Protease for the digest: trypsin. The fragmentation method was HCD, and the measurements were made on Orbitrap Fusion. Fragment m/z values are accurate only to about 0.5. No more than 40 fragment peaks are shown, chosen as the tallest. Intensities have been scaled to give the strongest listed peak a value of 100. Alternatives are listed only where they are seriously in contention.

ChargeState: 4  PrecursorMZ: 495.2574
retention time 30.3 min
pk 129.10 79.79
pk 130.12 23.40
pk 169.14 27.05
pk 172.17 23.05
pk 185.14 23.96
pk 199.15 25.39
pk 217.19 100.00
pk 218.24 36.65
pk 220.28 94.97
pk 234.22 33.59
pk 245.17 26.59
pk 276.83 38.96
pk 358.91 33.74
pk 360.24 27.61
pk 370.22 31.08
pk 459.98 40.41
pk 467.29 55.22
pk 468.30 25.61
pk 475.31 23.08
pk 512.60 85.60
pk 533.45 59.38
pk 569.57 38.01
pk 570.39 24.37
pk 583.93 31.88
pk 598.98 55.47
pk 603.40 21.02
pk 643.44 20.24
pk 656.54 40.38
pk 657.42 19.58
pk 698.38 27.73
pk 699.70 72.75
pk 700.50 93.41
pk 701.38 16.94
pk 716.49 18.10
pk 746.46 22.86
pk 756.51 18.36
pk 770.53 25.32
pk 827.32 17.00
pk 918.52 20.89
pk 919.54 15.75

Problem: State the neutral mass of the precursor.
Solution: M = (m/z − 1.00728) × 4 = 1977.000 Da.

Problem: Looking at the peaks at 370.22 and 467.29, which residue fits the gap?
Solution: It works out to 97.07, which fits proline (P) (residue mass 97.05).

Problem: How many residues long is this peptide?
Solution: 18 residues.

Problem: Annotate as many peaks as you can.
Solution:
ion	m/z
y3 +GRK	360.24
y4 +D	475.31
y5 +K	603.40
y6 +L	716.49
y6++	358.91
y8 +SD	918.52
y8++	459.98
y9++ +F	533.45
y10++ +M	598.98
y11++ +D	656.54
y12++ +S	699.70
y13++ +I	756.51
y15+++ +PP	569.57
b4	370.22
b5 +P	467.29
b5++	234.22
y1-H2O	129.10
y6-H2O	698.38
a3	245.17
y8 isotope	919.54

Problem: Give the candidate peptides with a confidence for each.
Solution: SGKPPISDMFSDLKDGRK (prob. 99%)

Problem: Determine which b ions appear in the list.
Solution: b4 and b5.

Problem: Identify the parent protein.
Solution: Utrophin (Utrn, E9Q6R7), residues 48 to 65; number of other genes with the same peptide: 1.